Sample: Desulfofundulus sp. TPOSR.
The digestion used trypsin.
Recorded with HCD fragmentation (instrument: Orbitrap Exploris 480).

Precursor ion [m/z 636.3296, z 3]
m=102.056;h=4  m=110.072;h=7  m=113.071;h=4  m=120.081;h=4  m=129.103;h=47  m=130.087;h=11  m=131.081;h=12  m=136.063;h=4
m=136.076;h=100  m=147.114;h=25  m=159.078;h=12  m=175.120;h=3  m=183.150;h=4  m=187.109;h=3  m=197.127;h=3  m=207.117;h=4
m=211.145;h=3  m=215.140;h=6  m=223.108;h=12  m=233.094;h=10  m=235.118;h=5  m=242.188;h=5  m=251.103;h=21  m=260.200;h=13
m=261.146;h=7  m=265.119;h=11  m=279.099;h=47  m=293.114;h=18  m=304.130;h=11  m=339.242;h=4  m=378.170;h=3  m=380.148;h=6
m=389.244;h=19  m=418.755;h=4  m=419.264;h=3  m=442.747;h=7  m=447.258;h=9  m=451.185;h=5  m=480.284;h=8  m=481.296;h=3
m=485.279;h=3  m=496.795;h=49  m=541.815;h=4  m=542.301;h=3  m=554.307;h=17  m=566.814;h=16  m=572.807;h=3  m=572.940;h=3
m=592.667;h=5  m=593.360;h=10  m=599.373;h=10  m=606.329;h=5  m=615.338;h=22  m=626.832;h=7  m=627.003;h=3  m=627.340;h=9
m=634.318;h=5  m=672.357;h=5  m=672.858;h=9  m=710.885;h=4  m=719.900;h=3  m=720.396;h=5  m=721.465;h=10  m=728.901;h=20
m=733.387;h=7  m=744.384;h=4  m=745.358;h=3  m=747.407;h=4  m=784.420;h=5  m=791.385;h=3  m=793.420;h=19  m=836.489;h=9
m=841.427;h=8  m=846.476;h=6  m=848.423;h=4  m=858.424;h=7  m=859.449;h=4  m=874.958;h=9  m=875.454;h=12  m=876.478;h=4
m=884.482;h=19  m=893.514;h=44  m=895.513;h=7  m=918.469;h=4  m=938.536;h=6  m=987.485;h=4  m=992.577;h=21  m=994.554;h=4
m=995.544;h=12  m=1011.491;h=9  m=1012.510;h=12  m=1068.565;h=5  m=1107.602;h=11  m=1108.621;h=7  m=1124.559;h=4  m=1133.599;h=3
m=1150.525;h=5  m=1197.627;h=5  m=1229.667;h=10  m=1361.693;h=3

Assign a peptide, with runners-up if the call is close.
ASYEINPHGPNQPIKLE
Estimated probability: 99%

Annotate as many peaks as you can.
102.056 Imm-E, 110.072 Imm-H, 131.081 a2, 136.076 Imm-Y, 159.078 b2, 261.146 y2, 304.130 b3-H2O, 339.242 int PIK, 380.148 int SYE, 389.244 y3, 451.185 b4, 566.814 y10^2, 599.373 y5, 606.329 y11-H2O^2, 615.338 y11^2, 672.357 y12^2, 719.900 y13-H2O^2, 720.396 y13-NH3^2, 728.901 y13^2, 784.420 y14-H2O^2, 793.420 y14^2, 874.958 y15^2, 875.454 y15^2 iso1, 918.469 y16^2, 938.536 y8, 995.544 y9, 1229.667 y11